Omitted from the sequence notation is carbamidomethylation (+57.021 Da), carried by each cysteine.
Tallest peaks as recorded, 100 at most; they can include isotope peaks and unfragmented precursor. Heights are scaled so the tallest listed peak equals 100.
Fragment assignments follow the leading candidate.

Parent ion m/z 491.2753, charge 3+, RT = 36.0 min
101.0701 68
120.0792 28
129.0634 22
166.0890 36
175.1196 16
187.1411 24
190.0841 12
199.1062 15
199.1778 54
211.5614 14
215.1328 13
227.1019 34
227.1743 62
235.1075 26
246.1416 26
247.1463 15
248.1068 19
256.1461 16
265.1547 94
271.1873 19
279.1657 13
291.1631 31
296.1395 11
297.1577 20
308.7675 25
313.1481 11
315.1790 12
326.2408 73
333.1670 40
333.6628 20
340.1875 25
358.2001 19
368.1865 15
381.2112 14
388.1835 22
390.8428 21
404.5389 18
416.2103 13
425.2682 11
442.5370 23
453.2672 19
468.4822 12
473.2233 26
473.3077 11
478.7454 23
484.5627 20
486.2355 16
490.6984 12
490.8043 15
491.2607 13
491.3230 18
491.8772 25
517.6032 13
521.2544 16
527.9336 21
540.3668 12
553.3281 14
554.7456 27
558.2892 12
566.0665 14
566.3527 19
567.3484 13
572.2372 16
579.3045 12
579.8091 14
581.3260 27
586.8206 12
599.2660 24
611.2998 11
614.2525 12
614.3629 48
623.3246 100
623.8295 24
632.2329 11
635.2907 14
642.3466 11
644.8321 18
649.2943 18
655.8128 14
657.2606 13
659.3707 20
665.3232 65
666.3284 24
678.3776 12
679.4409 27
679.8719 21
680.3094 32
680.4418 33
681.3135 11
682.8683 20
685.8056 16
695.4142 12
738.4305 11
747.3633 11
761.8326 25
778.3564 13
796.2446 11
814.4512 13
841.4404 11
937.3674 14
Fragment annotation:
175.1196: y1
665.3232: y5
333.1670: y5 2+
623.3246: y10 2+
679.8719: y11 2+
227.1743: b2
453.2672: b4
566.3527: b5
679.4409: b6
388.1835: y3-NH3
199.1778: a2
340.1875: LPE internal
581.3260: PELLQ internal
678.3776: PELLQP internal
101.0701: Q immonium
623.8295: y10 2+ isotope
666.3284: y5 isotope
Proposed sequence: LLPELLQPYTER
Estimated confidence: 0.99
PTMs: none
Theoretical neutral mass: 1470.8082 Da
Precursor mass error: -2.8 ppm
Matched intensity: 28%
Bonds covered: 7 of 11
Precursor neutral mass: 1470.804 Da
Residues whose order the peaks leave open: P3-E4, P8-E11

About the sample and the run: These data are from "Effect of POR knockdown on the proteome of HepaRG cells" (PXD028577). Source species: Homo sapiens. The sample: strain: HepaRG; material: differentiated HepaRG cells; genotype: vector control. Digestion protease: trypsin. Instrument | 6550 iFunnel Q-TOF LC/MS.